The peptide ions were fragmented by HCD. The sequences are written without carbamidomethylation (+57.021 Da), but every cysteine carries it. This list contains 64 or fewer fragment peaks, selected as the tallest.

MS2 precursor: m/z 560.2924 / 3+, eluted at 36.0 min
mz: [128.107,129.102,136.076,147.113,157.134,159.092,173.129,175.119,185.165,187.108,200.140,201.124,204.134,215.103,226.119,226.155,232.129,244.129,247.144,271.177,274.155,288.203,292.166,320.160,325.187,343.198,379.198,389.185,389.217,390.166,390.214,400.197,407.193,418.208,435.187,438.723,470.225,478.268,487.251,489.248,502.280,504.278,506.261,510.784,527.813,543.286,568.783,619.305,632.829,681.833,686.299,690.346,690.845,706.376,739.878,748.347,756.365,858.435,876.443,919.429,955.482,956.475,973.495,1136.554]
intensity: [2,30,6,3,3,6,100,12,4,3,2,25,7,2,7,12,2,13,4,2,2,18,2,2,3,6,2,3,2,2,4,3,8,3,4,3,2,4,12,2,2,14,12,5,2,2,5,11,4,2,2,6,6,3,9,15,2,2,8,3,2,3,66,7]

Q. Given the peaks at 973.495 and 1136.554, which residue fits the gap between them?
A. Spacing 163.059 -> tyrosine (Y), residue mass 163.063.

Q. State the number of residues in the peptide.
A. Its length is 14 residues.

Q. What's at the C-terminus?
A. Arginine, R.

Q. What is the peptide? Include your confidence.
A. SLVDKYPKEDSEIR
Conf.: confident

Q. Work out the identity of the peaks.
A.
Imm-Y 136.076
a2 173.129
y1 175.119
internal VD-CO 187.108
b2 201.124
internal VD 215.103
internal PK 226.155
y4-NH3 2+ 244.129
y2-NH3 271.177
y2 288.203
internal KY 292.166
internal VDK 343.198
internal KYP 389.217
internal DKY 407.193
y7 2+ 438.723
internal PKED 470.225
y8 2+ 487.251
y4 504.278
internal VDKY 506.261
y9 2+ 568.783
y5 619.305
y10 2+ 632.829
y11-NH3 2+ 681.833
internal PKEDSE 686.299
y11 2+ 690.346
y11 2+ M+1 690.845
b6 706.376
y12 2+ 739.878
y6 748.347
y7-H2O 858.435
y7 876.443
y8-H2O 955.482
y8-NH3 956.475
y8 973.495
y9 1136.554

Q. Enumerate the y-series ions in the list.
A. y1, y2, y4, y5, y6, y7, y8, y9, y10, y11 and y12.

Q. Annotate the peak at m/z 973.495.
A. Ion y8 is the peak at m/z 973.495: the last 8 residues (PKEDSEIR), charge 1+.